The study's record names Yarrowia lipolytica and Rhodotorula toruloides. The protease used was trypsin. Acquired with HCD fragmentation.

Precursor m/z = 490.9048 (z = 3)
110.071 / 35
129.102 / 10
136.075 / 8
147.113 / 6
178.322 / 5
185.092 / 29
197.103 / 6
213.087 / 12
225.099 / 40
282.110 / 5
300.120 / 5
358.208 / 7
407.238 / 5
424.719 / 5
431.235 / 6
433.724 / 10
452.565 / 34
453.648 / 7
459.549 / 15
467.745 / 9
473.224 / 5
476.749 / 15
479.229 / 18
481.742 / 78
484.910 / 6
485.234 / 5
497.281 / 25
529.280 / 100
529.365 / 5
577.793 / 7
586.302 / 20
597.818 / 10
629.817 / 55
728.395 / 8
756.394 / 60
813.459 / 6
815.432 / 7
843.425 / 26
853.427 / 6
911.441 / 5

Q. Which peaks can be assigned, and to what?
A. 147.113: y1 +K, 358.208: y3 +PN, 813.459: y7, 407.238: y7^2+, 529.280: y9^2+ +PM[Oxidation], 586.302: y10^2+ +N, 629.817: y11^2+ +S, 452.565: y12^3+ +P, 213.087: b2 +DP, 300.120: b3 +S, 129.102: y1-18, 497.281: y9-64^2+, 577.793: y10-17^2+, 597.818: y11-64^2+, 282.110: b3-18, 185.092: a2, 484.910: parent-18^3+, 485.234: parent-17^3+

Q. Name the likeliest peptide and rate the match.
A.
* DPSNPM[Oxidation]GLREPNK, 0.99